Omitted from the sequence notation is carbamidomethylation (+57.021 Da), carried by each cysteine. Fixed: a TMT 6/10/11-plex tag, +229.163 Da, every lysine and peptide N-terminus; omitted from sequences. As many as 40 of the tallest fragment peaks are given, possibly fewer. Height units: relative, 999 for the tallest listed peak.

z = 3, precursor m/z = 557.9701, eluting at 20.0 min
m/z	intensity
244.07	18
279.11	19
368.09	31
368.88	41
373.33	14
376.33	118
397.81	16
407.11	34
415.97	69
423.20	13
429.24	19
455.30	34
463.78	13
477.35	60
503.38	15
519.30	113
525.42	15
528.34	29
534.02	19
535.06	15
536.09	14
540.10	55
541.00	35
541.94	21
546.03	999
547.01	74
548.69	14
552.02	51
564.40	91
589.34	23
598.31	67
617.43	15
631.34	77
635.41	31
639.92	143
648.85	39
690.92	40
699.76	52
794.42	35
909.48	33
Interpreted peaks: 376.33 = y1 | 477.35 = y2 | 564.40 = y3 | 635.41 = y4 | 631.34 = b4 | 794.42 = b5 | 909.48 = b6 | 455.30 = b6 2+ | 519.30 = b7 2+ | 598.31 = b9 2+ | 648.85 = b10 2+ | 546.03 = b8-H2O 2+ | 589.34 = b9-H2O 2+ | 639.92 = b10-H2O 2+ | 552.02 = parent-H2O 3+
Rank 1: TTAQYDQASTK (secure, 99%)
Modified residues: only the fixed ones | Formula: C66[13C]8H120N16[15N]2O25 | Precursor mass error: +0.2 ppm | Bond coverage: 7 of 10 | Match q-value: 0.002 | Organism: Homo sapiens | Precursor neutral mass: 1670.888 Da

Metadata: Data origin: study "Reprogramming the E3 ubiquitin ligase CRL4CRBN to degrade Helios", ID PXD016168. The sample was sourced from Homo sapiens. Experimental condition: run type: fraction series; strain: Jurkat; material: cells; health: T-cell acute lymphoblastic leukemia cell line; time: 4 hours; tmt channels: vehicle (DMSO) x3, ALV1 1 µM, ALV2 1 µM; fraction: 9. For digestion, trypsin was used. The measurements used Orbitrap Fusion Lumos as the mass spectrometer and CID for fragmentation. Low-resolution MS/MS; allow 0.5 m/z on fragment masses.